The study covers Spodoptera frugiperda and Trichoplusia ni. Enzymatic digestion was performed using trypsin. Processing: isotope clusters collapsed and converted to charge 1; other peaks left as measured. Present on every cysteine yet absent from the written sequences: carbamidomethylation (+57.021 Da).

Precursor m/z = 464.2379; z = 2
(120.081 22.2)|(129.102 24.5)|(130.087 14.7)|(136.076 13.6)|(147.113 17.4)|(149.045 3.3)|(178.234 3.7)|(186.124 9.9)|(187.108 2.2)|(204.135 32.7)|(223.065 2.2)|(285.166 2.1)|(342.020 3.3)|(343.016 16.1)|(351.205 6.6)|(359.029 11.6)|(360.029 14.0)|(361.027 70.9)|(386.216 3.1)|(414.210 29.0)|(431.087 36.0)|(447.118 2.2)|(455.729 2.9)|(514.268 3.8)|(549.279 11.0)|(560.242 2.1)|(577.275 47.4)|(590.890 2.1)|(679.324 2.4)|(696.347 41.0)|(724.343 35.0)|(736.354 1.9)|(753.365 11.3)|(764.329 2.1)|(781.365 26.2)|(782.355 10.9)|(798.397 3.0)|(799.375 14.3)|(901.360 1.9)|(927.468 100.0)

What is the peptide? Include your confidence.
  RQEYFGK (99%)

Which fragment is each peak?
imm(F): 120.081
y1-H2O: 129.102
y1-NH3: 130.087
imm(Y): 136.076
y1: 147.113
y2-H2O: 186.124
y2-NH3: 187.108
y2: 204.135
b2: 285.166
y3: 351.205
a3: 386.216
b3: 414.210
precursor-NH3++: 455.729
y4: 514.268
a4: 549.279
b4-NH3: 560.242
b4: 577.275
a5: 696.347
b5: 724.343
y6-H2O: 753.365
b6: 781.365
precursor: 927.468

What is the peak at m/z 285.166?
m/z 285.166, ion b2, the first 2 residues (RQ), charge 1+.